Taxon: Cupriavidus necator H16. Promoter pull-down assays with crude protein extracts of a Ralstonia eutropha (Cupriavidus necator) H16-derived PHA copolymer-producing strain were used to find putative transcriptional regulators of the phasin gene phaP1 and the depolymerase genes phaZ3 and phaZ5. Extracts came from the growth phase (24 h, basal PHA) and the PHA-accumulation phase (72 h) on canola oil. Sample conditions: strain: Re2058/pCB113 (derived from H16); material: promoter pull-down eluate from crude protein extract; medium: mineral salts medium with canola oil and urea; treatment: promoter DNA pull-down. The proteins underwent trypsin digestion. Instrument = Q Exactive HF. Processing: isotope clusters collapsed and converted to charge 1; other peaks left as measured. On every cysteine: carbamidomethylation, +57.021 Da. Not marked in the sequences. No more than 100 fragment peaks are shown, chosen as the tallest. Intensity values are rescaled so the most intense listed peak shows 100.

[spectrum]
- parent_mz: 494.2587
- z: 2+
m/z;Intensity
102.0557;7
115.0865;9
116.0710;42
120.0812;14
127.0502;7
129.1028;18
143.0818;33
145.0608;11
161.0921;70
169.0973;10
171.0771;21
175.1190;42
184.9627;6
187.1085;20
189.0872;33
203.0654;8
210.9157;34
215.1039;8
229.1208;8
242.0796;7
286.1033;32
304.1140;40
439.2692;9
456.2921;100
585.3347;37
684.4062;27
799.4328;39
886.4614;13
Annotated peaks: y1 +R 175.1190, y4 +PAL 456.2921, y5 +E 585.3347, y6 +V 684.4062, y7 +D 799.4328, y8 +S 886.4614, b2 +TS 189.0872, b3 +D 304.1140, y4-NH3 439.2692, b2-H2O 171.0771, b3-H2O 286.1033, a2 161.0921, internal PA 169.0973, internal DV-CO 187.1085, internal SD 203.0654, internal DV 215.1039, Imm-E 102.0557
Sequence: TSDVEPALR
Certainty: confident, 99%
Competing matches: nothing close
Modifications: none; Molecular formula: C41H70N12O16; Calculated monoisotopic mass: 986.5033 Da; Order not fixed by the main ion series: P6-L8